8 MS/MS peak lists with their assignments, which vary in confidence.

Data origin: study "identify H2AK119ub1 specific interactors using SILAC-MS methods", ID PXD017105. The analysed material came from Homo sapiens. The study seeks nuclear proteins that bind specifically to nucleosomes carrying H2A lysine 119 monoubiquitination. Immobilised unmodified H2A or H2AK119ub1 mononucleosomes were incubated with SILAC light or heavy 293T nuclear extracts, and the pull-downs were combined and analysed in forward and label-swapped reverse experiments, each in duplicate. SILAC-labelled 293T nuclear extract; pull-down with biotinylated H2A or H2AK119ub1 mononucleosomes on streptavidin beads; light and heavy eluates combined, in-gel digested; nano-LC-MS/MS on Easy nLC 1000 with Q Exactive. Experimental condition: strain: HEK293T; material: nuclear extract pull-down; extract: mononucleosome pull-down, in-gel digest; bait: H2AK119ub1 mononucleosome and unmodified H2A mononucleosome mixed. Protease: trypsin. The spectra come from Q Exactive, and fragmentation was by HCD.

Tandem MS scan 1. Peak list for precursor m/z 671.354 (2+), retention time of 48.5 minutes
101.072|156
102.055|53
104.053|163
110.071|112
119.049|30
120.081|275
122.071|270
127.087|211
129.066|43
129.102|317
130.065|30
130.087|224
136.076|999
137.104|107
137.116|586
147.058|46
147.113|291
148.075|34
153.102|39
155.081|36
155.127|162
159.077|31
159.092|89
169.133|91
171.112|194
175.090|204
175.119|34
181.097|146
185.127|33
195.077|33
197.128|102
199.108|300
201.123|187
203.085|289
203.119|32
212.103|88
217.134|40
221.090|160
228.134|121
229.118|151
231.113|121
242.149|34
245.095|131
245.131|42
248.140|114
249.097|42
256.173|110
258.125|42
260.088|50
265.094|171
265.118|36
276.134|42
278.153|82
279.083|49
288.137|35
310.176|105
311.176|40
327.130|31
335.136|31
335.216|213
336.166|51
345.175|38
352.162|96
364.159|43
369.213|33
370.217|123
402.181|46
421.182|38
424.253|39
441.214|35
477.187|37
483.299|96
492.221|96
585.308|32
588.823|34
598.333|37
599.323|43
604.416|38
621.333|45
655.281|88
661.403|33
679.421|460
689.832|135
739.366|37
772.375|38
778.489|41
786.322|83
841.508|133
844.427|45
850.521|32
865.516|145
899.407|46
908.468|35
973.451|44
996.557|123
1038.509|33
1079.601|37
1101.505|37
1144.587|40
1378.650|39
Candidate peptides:
1. TPM(ox)MSVPVLNTK(+8) - strong, 95%
Mods: oxidation on M3 and a heavy SILAC label on K12
Protein: DNA-directed RNA polymerase I subunit RPA1 (POLR1A, O95602)
Order not fixed by the main ion series: T1-P2, P7-V8
Fragment ions: [(155.127, "y1"), (256.173, "y2"), (370.217, "y3"), (483.299, "y4"), (679.421, "y6"), (778.489, "y7"), (865.516, "y8"), (996.557, "y9"), (199.108, "b2"), (477.187, "b4"), (137.116, "y1-H2O"), (661.403, "y6-H2O"), (424.253, "y8-H2O 2+"), (1079.601, "y10-CH4SO"), (181.097, "b2-H2O"), (171.112, "a2"), (104.053, "imm M")]

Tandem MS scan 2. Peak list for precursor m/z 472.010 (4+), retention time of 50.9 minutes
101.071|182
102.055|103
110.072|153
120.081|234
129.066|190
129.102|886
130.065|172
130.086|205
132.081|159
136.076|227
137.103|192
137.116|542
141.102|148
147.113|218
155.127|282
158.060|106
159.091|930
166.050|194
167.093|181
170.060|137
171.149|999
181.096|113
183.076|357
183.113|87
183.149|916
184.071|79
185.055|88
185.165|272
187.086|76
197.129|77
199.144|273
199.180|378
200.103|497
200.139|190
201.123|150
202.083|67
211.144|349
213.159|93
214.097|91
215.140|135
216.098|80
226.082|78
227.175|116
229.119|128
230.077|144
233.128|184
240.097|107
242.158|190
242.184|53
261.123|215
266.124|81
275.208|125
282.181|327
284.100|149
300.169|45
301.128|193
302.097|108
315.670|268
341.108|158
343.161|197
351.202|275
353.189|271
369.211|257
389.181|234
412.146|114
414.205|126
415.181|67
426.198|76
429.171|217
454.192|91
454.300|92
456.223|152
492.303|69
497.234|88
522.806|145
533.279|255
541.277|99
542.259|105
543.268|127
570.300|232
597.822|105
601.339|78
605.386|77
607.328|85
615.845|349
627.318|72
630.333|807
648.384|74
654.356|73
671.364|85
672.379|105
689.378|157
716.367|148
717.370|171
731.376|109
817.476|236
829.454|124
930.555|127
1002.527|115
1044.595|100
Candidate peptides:
1. AQNDLIWNIKD(cam)ELKK - weak, 40%
2. AQNDLIWNIKDE(cam)LKK - very weak, 35%
Fragment ions, assuming the first: [(147.113, "y1"), (275.208, "y2"), (689.378, "y5"), (817.476, "y6"), (930.555, "y7"), (1044.595, "y8"), (522.806, "y8 2+"), (615.845, "y9 2+"), (672.379, "y10 2+"), (200.103, "b2"), (429.171, "b4"), (542.259, "b5"), (129.102, "y1-H2O"), (130.086, "y1-NH3"), (671.364, "y5-H2O"), (607.328, "y9-NH3 2+"), (183.076, "b2-NH3"), (412.146, "b4-NH3"), (343.161, "NDL internal"), (415.181, "D(cam)EL internal"), (101.071, "imm Q"), (102.055, "imm E"), (159.091, "imm W")]

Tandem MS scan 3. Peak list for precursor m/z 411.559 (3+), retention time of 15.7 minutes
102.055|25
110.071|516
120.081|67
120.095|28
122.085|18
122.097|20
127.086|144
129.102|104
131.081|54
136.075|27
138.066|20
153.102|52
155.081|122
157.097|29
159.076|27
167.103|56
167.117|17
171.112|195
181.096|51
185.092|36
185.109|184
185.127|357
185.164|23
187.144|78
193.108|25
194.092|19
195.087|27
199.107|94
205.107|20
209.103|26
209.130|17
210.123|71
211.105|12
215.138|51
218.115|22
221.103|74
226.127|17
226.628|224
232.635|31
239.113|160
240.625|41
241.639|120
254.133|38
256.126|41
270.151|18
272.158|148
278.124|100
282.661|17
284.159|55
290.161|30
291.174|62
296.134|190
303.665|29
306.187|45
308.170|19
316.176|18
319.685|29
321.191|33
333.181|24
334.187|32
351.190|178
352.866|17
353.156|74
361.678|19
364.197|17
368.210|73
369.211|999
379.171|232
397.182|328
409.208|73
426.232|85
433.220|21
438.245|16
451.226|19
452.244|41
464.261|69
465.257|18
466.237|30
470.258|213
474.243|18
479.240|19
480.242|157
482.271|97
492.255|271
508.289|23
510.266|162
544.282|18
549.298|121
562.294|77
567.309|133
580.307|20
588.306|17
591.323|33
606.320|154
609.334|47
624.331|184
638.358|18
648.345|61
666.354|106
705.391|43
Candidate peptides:
1. SAHTLVGPTPSR(+10) - very strong, 99%
Mods: a heavy SILAC label on R12
Protein: Isoform 3 of Treacle protein (TCOF1, Q13428-3)
Order not fixed by the main ion series: S1-A2
Fragment ions: [(185.127, "y1"), (272.158, "y2"), (369.211, "y3"), (185.109, "y3 2+"), (470.258, "y4"), (567.309, "y5"), (284.159, "y5 2+"), (624.331, "y6"), (159.076, "b2"), (296.134, "b3"), (397.182, "b4"), (510.266, "b5"), (609.334, "b6"), (666.354, "b7"), (167.117, "y1-H2O"), (452.244, "y4-H2O"), (226.628, "y4-H2O 2+"), (549.298, "y5-H2O"), (606.320, "y6-H2O"), (303.665, "y6-H2O 2+"), (705.391, "y7-H2O"), (278.124, "b3-H2O"), (379.171, "b4-H2O"), (492.255, "b5-H2O"), (591.323, "b6-H2O"), (648.345, "b7-H2O"), (131.081, "a2"), (482.271, "a5"), (638.358, "a7"), (127.086, "GP-CO internal"), (129.102, "VG-CO internal"), (155.081, "GP internal"), (157.097, "VG internal"), (171.112, "PT-CO internal"), (181.096, "PT-H2O internal"), (185.092, "PS internal"), (187.144, "TL-CO internal"), (199.107, "PT internal"), (209.103, "AH internal"), (215.138, "TL internal"), (221.103, "HT-H2O internal"), (239.113, "HT internal"), (256.126, "GPT internal"), (110.071, "imm H")]

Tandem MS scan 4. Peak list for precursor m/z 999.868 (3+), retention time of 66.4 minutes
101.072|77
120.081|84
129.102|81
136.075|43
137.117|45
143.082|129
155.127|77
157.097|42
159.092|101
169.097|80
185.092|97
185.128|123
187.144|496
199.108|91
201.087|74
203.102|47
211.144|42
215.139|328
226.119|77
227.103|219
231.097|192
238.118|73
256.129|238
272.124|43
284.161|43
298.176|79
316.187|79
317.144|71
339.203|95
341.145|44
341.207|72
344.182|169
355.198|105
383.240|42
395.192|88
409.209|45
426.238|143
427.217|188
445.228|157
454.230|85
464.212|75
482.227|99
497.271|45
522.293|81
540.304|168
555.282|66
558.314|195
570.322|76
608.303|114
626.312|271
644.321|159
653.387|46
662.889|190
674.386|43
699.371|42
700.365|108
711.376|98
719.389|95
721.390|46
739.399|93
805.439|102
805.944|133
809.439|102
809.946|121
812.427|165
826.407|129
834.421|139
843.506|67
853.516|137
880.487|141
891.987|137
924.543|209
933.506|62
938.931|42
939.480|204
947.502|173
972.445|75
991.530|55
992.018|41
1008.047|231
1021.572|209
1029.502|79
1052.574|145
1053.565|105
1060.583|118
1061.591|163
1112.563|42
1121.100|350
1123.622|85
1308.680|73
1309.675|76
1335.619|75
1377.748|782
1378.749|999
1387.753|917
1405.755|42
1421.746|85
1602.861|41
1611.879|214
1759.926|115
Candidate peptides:
1. AAESLTAIPEPASPQLLE(cam)TPIHASQIQK - very weak, 35%
Fragment ions: [(674.386, "y6"), (924.543, "y8"), (1021.572, "y9"), (1308.680, "y11"), (880.487, "y15 2+"), (1008.047, "y18 2+"), (1121.100, "y20 2+"), (143.082, "b2"), (272.124, "b3"), (644.321, "b7"), (129.102, "y1-H2O"), (1112.563, "y20-NH3 2+"), (341.145, "b4-H2O"), (454.230, "b5-H2O"), (555.282, "b6-H2O"), (626.312, "b7-H2O"), (739.399, "b8-H2O"), (101.072, "imm Q"), (1309.675, "y11 iso1")]

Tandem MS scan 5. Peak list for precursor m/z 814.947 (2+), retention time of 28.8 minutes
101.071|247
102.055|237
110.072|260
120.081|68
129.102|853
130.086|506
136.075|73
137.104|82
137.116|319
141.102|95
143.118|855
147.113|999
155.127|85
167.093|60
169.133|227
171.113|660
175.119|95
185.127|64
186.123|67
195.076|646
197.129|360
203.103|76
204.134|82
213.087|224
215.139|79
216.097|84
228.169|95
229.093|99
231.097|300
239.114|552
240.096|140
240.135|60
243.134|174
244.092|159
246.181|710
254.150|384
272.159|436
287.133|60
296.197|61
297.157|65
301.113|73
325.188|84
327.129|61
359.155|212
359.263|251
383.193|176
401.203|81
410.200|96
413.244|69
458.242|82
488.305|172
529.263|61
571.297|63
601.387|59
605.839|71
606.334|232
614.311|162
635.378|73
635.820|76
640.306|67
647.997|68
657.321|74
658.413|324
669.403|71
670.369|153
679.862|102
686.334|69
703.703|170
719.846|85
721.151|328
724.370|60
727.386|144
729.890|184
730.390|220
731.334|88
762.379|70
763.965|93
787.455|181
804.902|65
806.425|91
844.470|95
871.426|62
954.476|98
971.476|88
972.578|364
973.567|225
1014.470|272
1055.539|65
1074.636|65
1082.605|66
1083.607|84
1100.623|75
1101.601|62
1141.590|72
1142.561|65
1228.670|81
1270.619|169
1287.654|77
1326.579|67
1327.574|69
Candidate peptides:
1. GITEQQK(cam)EGLEIVK - weak, 55%
2. GITEQQKE(cam)GLEIVK - very weak, 20%
Fragment ions, assuming the first: [(147.113, "y1"), (246.181, "y2"), (359.263, "y3"), (488.305, "y4"), (601.387, "y5"), (658.413, "y6"), (787.455, "y7"), (972.578, "y8"), (1100.623, "y9"), (1228.670, "y10"), (729.890, "y12 2+"), (171.113, "b2"), (272.159, "b3"), (401.203, "b4"), (529.263, "b5"), (657.321, "b6"), (971.476, "b8"), (1141.590, "b10"), (571.297, "b10 2+"), (1270.619, "b11"), (635.820, "b11 2+"), (129.102, "y1-H2O"), (130.086, "y1-NH3"), (228.169, "y2-H2O"), (1082.605, "y9-H2O"), (1083.607, "y9-NH3"), (605.839, "y10-H2O 2+"), (606.334, "y10-NH3 2+"), (670.369, "y11-H2O 2+"), (254.150, "b3-H2O"), (383.193, "b4-H2O"), (640.306, "b6-NH3"), (143.118, "a2"), (806.425, "p-NH3 2+"), (197.129, "IT-H2O internal"), (203.103, "TE-CO internal"), (213.087, "TE-H2O internal"), (215.139, "IT internal"), (231.097, "TE internal"), (243.134, "LE internal"), (359.155, "TEQ internal"), (101.071, "imm Q"), (102.055, "imm E"), (730.390, "y12 2+ iso1")]

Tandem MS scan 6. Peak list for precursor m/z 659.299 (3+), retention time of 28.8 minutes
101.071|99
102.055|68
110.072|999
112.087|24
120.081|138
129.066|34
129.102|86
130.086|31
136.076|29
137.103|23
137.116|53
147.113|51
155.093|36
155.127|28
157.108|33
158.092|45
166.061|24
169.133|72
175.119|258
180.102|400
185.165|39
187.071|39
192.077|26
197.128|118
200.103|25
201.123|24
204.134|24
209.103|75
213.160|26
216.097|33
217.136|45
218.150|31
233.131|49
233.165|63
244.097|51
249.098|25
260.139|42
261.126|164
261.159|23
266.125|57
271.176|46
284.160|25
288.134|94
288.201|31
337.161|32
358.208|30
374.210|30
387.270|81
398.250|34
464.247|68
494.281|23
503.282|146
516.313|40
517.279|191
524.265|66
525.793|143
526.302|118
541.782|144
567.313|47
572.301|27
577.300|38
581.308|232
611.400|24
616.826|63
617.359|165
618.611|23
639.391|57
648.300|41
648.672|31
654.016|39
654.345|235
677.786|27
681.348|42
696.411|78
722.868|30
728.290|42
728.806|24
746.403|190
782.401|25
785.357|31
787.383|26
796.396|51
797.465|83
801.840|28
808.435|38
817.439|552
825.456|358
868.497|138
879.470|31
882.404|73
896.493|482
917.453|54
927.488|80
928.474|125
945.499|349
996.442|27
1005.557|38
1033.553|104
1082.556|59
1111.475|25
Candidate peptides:
1. IM(ox)LFTNEDNPHGND(cam)SAK - moderate, 65%
Fragment ions: [(147.113, "y1"), (218.150, "y2"), (648.300, "y6"), (785.357, "y7"), (882.404, "y8"), (996.442, "y9"), (1111.475, "y10"), (677.786, "y12 2+"), (801.840, "y14 2+"), (261.126, "b2"), (374.210, "b3"), (129.102, "y1-H2O"), (130.086, "y1-NH3"), (201.123, "y2-NH3"), (197.128, "b2-CH4SO"), (233.131, "a2"), (102.055, "imm E"), (110.072, "imm H"), (120.081, "imm F")]

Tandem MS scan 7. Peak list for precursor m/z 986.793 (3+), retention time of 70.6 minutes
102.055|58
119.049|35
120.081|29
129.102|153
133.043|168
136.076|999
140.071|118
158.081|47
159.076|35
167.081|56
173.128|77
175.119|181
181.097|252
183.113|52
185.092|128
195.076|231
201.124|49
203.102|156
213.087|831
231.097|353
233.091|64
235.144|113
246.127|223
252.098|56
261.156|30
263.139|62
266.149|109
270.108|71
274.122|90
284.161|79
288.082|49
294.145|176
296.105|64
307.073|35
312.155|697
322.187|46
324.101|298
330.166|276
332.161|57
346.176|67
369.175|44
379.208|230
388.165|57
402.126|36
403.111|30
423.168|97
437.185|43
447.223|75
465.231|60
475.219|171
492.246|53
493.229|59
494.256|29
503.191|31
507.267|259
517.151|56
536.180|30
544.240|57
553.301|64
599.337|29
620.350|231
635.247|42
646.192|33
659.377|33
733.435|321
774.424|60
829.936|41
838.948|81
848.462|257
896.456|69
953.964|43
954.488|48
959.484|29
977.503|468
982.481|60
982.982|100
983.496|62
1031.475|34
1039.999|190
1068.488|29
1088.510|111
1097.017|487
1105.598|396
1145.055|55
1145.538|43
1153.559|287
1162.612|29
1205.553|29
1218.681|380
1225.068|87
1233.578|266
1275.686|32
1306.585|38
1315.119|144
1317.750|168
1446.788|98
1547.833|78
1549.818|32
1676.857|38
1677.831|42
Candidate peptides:
1. ETVYC(cam)LNDD(cam)DETEVLKEDIIQGFR - weak, 50%
2. ETVYC(cam)LND(cam)DDETEVLKEDIIQGFR - very weak, 20%
Fragment ions, assuming the first: [(175.119, "y1"), (322.187, "y2"), (379.208, "y3"), (507.267, "y4"), (620.350, "y5"), (733.435, "y6"), (848.462, "y7"), (977.503, "y8"), (1105.598, "y9"), (553.301, "y9 2+"), (1218.681, "y10"), (1317.750, "y11"), (659.377, "y11 2+"), (1446.788, "y12"), (1547.833, "y13"), (774.424, "y13 2+"), (838.948, "y14 2+"), (896.456, "y15 2+"), (982.481, "y16 2+"), (1039.999, "y17 2+"), (1097.017, "y18 2+"), (1153.559, "y19 2+"), (1233.578, "y20 2+"), (231.097, "b2"), (330.166, "b3"), (493.229, "b4"), (829.936, "y14-H2O 2+"), (1031.475, "y17-NH3 2+"), (1088.510, "y18-NH3 2+"), (1145.055, "y19-NH3 2+"), (1225.068, "y20-NH3 2+"), (1306.585, "y21-NH3 2+"), (213.087, "b2-H2O"), (312.155, "b3-H2O"), (475.219, "b4-H2O"), (635.247, "b5-H2O"), (102.055, "a1"), (203.102, "a2"), (465.231, "a4"), (173.128, "TV-CO internal"), (183.113, "TV-H2O internal"), (201.124, "TV internal"), (235.144, "VY-CO internal"), (246.127, "C(cam)L-CO internal"), (263.139, "VY internal"), (274.122, "C(cam)L internal"), (288.082, "DD(cam) internal"), (296.105, "YC(cam)-CO internal"), (324.101, "YC(cam) internal"), (388.165, "C(cam)LN internal"), (402.126, "NDD(cam) internal"), (403.111, "DD(cam)D internal"), (423.168, "VYC(cam) internal"), (437.185, "YC(cam)L internal"), (503.191, "C(cam)LND internal"), (517.151, "NDD(cam)D internal"), (120.081, "imm F"), (133.043, "imm C(cam)"), (136.076, "imm Y"), (982.982, "y16 2+ iso1")]

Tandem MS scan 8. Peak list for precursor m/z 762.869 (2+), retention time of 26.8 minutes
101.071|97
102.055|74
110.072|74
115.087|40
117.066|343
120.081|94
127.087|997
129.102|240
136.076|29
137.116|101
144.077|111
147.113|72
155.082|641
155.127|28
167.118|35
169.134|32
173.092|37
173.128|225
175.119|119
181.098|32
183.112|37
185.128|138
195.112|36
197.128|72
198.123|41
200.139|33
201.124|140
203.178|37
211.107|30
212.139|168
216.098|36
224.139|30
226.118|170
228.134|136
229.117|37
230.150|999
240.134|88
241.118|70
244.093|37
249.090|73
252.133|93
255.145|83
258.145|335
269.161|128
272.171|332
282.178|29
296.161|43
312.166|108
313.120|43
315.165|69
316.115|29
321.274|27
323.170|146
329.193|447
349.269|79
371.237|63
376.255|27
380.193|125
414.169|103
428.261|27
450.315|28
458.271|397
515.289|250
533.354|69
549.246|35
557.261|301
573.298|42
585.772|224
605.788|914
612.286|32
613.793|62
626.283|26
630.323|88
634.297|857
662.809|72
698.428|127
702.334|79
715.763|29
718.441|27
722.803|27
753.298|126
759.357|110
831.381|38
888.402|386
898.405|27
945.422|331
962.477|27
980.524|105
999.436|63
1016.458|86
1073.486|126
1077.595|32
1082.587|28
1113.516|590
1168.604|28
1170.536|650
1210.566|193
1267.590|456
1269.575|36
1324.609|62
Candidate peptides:
1. SLGPPQGEE(cam)DSVPR - very weak, 30%
2. SLGPPQGE(cam)EDSVPR - very weak, 20%
3. SLGPPQGEED(cam)SVPR - very weak, 15%
Fragment ions, assuming the first: [(175.119, "y1"), (272.171, "y2"), (371.237, "y3"), (458.271, "y4"), (573.298, "y5"), (759.357, "y6"), (888.402, "y7"), (945.422, "y8"), (1073.486, "y9"), (1170.536, "y10"), (585.772, "y10 2+"), (1267.590, "y11"), (634.297, "y11 2+"), (1324.609, "y12"), (662.809, "y12 2+"), (201.124, "b2"), (258.145, "b3"), (255.145, "y2-NH3"), (183.112, "b2-H2O"), (240.134, "b3-H2O"), (173.128, "a2"), (230.150, "a3"), (252.133, "GPP internal"), (323.170, "PPQ internal"), (380.193, "GPPQ internal"), (101.071, "imm Q"), (102.055, "imm E")]